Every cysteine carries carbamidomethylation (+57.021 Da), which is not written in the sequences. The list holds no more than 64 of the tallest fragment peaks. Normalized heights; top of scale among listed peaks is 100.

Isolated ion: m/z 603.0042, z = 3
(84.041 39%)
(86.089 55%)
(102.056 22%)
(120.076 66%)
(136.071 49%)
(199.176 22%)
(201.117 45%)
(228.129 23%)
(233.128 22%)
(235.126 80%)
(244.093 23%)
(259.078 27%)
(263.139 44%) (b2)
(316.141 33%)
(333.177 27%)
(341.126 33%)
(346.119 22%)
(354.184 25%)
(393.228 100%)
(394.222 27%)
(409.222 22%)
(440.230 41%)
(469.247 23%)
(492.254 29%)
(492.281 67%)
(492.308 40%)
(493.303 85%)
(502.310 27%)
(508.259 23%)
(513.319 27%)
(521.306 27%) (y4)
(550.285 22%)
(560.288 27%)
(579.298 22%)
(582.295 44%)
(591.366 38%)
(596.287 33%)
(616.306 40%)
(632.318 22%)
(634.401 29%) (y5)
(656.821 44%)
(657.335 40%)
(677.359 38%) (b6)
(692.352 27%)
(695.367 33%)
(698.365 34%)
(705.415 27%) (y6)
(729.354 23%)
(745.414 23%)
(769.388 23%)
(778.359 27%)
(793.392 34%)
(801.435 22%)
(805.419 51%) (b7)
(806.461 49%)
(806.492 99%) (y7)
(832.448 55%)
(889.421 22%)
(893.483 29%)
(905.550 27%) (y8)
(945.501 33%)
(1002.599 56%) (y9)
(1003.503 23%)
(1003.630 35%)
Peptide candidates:
  VYVSLDQPVTALNLFK	99%
Modified residues: none; Calculated monoisotopic mass: 1805.9927 Da; Error: -1.1 ppm; Intensity explained: 17%; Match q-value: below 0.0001

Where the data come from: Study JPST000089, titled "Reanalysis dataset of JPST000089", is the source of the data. organism=Homo sapiens. Sample details: strain: TIG-120; material: dermal fibroblast cells. The protease here was trypsin. Tandem mass spectra were obtained on TripleTOF 5600.